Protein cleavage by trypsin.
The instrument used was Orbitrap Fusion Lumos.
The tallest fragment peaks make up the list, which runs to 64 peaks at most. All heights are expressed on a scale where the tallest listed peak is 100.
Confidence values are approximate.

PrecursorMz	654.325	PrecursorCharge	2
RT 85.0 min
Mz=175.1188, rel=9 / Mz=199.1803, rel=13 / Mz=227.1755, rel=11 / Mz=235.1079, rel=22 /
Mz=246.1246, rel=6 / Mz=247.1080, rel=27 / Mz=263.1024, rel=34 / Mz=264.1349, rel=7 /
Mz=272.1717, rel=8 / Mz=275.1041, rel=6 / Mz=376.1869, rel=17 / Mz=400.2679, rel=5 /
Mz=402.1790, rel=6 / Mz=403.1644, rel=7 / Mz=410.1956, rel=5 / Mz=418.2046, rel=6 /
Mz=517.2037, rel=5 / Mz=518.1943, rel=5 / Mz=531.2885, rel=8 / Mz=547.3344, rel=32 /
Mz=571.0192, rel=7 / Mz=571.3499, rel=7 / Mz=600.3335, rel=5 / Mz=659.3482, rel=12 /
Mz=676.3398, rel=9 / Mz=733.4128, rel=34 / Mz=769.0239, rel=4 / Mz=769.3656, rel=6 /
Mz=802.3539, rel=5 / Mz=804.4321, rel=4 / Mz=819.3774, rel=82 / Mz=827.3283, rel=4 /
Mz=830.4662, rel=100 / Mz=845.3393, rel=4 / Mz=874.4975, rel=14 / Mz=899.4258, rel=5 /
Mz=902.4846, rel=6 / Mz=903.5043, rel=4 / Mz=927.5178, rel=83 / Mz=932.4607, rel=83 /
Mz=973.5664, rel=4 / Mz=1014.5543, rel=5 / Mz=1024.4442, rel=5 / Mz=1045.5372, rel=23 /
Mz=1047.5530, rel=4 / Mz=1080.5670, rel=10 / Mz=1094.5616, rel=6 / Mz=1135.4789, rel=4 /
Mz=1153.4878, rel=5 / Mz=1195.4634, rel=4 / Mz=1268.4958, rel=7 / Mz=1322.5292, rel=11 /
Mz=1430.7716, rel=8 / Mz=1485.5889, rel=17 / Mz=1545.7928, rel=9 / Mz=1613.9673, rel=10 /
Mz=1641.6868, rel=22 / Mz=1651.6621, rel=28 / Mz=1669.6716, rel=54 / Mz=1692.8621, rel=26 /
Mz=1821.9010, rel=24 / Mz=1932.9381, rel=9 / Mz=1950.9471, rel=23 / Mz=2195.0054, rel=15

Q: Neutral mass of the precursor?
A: Neutral mass = 2 × (m/z − 1.00728) = 1306.635 Da.

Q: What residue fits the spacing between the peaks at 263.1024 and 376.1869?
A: Gap of 113.0845 observed, consistent with residue mass 113.0841 for leucine or isoleucine (L/I).

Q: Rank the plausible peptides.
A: DFIIC(+57.02)QLQDR
How sure: 0.99
Alternatives: none found

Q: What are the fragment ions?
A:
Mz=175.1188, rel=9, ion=y1 / Mz=199.1803, rel=13, ion=n/a / Mz=227.1755, rel=11, ion=n/a / Mz=235.1079, rel=22, ion=a2 /
Mz=246.1246, rel=6, ion=n/a / Mz=247.1080, rel=27, ion=n/a / Mz=263.1024, rel=34, ion=b2 / Mz=264.1349, rel=7, ion=n/a /
Mz=272.1717, rel=8, ion=n/a / Mz=275.1041, rel=6, ion=n/a / Mz=376.1869, rel=17, ion=b3 / Mz=400.2679, rel=5, ion=n/a /
Mz=402.1790, rel=6, ion=internal-IC(+57.02)Q / Mz=403.1644, rel=7, ion=n/a / Mz=410.1956, rel=5, ion=y6^2 / Mz=418.2046, rel=6, ion=y3 /
Mz=517.2037, rel=5, ion=n/a / Mz=518.1943, rel=5, ion=n/a / Mz=531.2885, rel=8, ion=y4 / Mz=547.3344, rel=32, ion=n/a /
Mz=571.0192, rel=7, ion=n/a / Mz=571.3499, rel=7, ion=n/a / Mz=600.3335, rel=5, ion=n/a / Mz=659.3482, rel=12, ion=y5 /
Mz=676.3398, rel=9, ion=n/a / Mz=733.4128, rel=34, ion=n/a / Mz=769.0239, rel=4, ion=n/a / Mz=769.3656, rel=6, ion=n/a /
Mz=802.3539, rel=5, ion=y6-17 / Mz=804.4321, rel=4, ion=n/a / Mz=819.3774, rel=82, ion=y6 / Mz=827.3283, rel=4, ion=n/a /
Mz=830.4662, rel=100, ion=n/a / Mz=845.3393, rel=4, ion=n/a / Mz=874.4975, rel=14, ion=n/a / Mz=899.4258, rel=5, ion=n/a /
Mz=902.4846, rel=6, ion=n/a / Mz=903.5043, rel=4, ion=n/a / Mz=927.5178, rel=83, ion=n/a / Mz=932.4607, rel=83, ion=y7 /
Mz=973.5664, rel=4, ion=n/a / Mz=1014.5543, rel=5, ion=n/a / Mz=1024.4442, rel=5, ion=n/a / Mz=1045.5372, rel=23, ion=y8 /
Mz=1047.5530, rel=4, ion=n/a / Mz=1080.5670, rel=10, ion=n/a / Mz=1094.5616, rel=6, ion=n/a / Mz=1135.4789, rel=4, ion=n/a /
Mz=1153.4878, rel=5, ion=n/a / Mz=1195.4634, rel=4, ion=n/a / Mz=1268.4958, rel=7, ion=n/a / Mz=1322.5292, rel=11, ion=n/a /
Mz=1430.7716, rel=8, ion=n/a / Mz=1485.5889, rel=17, ion=n/a / Mz=1545.7928, rel=9, ion=n/a / Mz=1613.9673, rel=10, ion=n/a /
Mz=1641.6868, rel=22, ion=n/a / Mz=1651.6621, rel=28, ion=n/a / Mz=1669.6716, rel=54, ion=n/a / Mz=1692.8621, rel=26, ion=n/a /
Mz=1821.9010, rel=24, ion=n/a / Mz=1932.9381, rel=9, ion=n/a / Mz=1950.9471, rel=23, ion=n/a / Mz=2195.0054, rel=15, ion=n/a
Likely interfering peptide: QYQDEEEFDRYPSPPWFKPR, charge 4, m/z 654.31; its peaks: y2 (272.1717) | y3 (400.2679) | y4 (547.3344) | y5 (733.4128) | y6 (830.4662) | y7 (927.5178) | y8 (1014.5543) | y11 (1430.7716) | y12 (1545.7928) | y13 (1692.8621) | y14 (1821.9010) | y15 (1950.9471) | y17 (2195.0054)